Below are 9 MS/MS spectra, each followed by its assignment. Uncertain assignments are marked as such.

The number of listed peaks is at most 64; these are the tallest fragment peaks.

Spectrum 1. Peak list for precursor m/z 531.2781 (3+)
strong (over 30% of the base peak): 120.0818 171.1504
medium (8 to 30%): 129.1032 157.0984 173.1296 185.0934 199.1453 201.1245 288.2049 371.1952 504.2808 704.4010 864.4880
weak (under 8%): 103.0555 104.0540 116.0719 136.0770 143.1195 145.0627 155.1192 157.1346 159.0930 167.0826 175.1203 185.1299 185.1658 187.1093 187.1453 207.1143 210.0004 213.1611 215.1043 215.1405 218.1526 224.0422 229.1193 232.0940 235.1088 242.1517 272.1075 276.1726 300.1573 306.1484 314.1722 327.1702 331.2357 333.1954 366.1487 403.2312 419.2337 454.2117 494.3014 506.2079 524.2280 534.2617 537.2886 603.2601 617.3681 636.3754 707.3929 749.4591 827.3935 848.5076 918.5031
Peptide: SGSIESIDVSLTDLR
Confidence: 90%
Modifications: none; Observed mass: 1590.812 Da
Peak annotations:
175.1203,y1 +R
288.2049,y2 +L
403.2312,y3 +D
504.2808,y4 +T
617.3681,y5 +L
704.4010,y6 +S
918.5031,y8 +DV
145.0627,b2 +SG
232.0940,b3 +S
327.1702,b4-H2O

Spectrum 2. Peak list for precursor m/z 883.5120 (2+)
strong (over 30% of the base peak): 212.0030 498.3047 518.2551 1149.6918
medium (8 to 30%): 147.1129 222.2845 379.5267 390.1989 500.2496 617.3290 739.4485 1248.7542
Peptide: RLLDLGAPSIIVQNEK
Confidence: 90%
Modifications: none; Observed mass: 1765.009 Da
Peak annotations:
147.1129,y1 +K
390.1989,y3 +NE
518.2551,y4 +Q
617.3290,y5 +V
498.3047,b4
739.4485,b7 +LGA
1149.6918,b11
1248.7542,b12 +V
500.2496,y4-H2O

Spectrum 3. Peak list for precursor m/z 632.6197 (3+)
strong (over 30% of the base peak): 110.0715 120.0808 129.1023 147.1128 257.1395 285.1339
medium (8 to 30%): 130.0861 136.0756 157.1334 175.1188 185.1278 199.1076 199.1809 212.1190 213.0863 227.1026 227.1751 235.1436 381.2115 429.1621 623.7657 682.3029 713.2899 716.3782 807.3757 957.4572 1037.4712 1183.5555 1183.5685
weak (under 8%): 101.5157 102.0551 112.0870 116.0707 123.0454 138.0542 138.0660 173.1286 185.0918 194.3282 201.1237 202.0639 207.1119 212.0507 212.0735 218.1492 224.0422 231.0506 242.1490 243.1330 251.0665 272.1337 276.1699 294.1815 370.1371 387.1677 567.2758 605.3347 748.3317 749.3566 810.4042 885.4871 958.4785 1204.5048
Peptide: HFPDTDPEFKDADSFK
Confidence: 99%
Modifications: none; Observed mass: 1894.837 Da
Peak annotations:
147.1128,y1 +K
294.1815,y2 +F
381.2115,y3 +S
567.2758,y5 +AD
682.3029,y6 +D
810.4042,y7 +K
957.4572,y8 +F
1183.5685,y10 +PE
285.1339,b2 +HF
713.2899,b6
129.1023,y1-H2O
130.0861,y1-NH3
276.1699,y2-H2O
257.1395,a2
185.0918,internal PD-CO
199.1076,internal PE-CO
213.0863,internal PD
227.1026,internal PE
429.1621,internal PDTD
102.0551,E immonium
110.0715,H immonium
120.0808,F immonium

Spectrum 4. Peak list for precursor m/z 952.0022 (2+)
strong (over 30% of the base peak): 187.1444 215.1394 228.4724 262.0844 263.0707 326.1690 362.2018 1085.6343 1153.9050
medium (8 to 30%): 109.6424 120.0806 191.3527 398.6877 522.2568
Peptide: TLLNM(+15.99)DNPPVFLAVASGK
Confidence: 60%
Observed mass: 1901.990 Da
Peak annotations:
362.2018,y4
1085.6343,y11
215.1394,b2 +TL
187.1444,a2
262.0844,internal NM(+15.99)
263.0707,internal M(+15.99)D
120.0806,F immonium

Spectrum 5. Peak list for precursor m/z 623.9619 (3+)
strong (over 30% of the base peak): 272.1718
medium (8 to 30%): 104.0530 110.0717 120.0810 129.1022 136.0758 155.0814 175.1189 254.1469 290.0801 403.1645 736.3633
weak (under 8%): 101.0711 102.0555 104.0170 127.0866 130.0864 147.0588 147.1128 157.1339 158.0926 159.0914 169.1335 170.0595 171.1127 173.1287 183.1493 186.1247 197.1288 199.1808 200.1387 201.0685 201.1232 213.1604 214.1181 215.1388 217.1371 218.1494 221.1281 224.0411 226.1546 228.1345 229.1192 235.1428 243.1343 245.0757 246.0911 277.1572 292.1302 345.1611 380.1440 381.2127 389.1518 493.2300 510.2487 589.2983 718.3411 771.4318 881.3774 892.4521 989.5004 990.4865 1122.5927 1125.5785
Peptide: C[+71.0371]DIYTDVPGVFTTDPR
Confidence: 90%
Observed mass: 1868.864 Da
Peak annotations:
175.1189,y1 +R
272.1718,y2 +P
589.2983,y5 +TTD
736.3633,y6 +F
892.4521,y8 +GV
989.5004,y9 +P
290.0801,b2 +C[+71.0371]D
403.1645,b3 +I
881.3774,b7
158.0926,y1-NH3
147.0588,a1
127.0866,internal PG-CO
155.0814,internal PG
169.1335,internal VP-CO
197.1288,internal VP
201.1232,internal DI-CO
229.1192,internal DI
277.1572,internal IY
380.1440,internal YTD
493.2300,internal DIYT
120.0810,F immonium
136.0758,Y immonium

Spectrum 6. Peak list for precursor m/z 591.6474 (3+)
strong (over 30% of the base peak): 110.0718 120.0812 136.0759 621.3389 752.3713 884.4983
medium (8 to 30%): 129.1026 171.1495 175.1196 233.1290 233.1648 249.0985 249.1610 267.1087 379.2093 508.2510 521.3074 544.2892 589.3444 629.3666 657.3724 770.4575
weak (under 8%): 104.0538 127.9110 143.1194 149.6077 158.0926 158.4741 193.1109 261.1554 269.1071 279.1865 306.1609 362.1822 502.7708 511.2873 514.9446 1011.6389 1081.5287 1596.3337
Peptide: (-17.03)-QRLYILNHMLEGFR
Confidence: 99%
Modifications: cyclisation to pyroglutamate on the N-terminus; Observed mass: 1771.920 Da
Peak annotations:
175.1196,y1 +R
379.2093,y3 +GF
508.2510,y4 +E
621.3389,y5 +L
752.3713,y6 +M
544.2892,b4
657.3724,b5 +I
770.4575,b6 +L
884.4983,b7 +N
511.2873,b8++ +H
158.0926,y1-NH3
362.1822,y3-NH3
502.7708,b8-NH3++
269.1071,internal HM
104.0538,M immonium
110.0718,H immonium
120.0812,F immonium
136.0759,Y immonium

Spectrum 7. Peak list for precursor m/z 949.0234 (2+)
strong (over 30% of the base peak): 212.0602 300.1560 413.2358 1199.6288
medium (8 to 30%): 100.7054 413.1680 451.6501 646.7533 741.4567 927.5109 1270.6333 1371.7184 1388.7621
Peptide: EVAIITAGSQGEPLAALTR
Confidence: 90%
Modifications: none; Observed mass: 1896.032 Da
Peak annotations:
741.4567,y7
927.5109,y9 +GE
1199.6288,y12 +GSQ
1371.7184,y14 +TA
300.1560,b3 +EVA
413.2358,b4 +I

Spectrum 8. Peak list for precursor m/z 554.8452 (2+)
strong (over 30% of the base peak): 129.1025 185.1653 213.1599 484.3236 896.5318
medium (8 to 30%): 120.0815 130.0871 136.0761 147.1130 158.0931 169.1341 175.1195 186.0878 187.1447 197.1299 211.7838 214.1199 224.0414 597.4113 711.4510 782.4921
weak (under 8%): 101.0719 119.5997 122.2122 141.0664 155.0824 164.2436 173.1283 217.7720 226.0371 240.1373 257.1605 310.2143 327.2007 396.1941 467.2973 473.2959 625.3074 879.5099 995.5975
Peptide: IVNANLPIVR
Confidence: 99%
Modifications: none; Observed mass: 1107.676 Da
Peak annotations:
175.1195,y1 +R
484.3236,y4 +PIV
597.4113,y5 +L
711.4510,y6 +N
782.4921,y7 +A
896.5318,y8 +N
995.5975,y9 +V
213.1599,b2 +IV
327.2007,b3 +N
158.0931,y1-NH3
257.1605,y2-NH3
467.2973,y4-NH3
879.5099,y8-NH3
185.1653,a2
186.0878,internal NA
214.1199,internal VN
310.2143,internal PIV

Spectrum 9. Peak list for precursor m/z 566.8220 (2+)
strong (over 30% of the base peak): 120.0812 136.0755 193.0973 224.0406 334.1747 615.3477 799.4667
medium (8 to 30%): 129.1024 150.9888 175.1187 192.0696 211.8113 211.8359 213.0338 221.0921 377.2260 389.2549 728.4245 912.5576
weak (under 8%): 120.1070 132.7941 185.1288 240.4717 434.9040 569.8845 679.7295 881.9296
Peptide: GYIALPEITR
Confidence: 99%
Modifications: none; Observed mass: 1131.629 Da
Peak annotations:
175.1187,y1 +R
389.2549,y3 +IT
728.4245,y6 +LPE
799.4667,y7 +A
912.5576,y8 +I
221.0921,b2 +GY
334.1747,b3 +I
615.3477,b6 +ALP
193.0973,a2
185.1288,internal IA
136.0755,Y immonium

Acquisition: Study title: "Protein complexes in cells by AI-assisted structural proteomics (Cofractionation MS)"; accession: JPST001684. The sample was obtained from Bacillus subtilis subsp. subtilis str. 168. Proteolysis was carried out with trypsin. Source instrument: Q Exactive.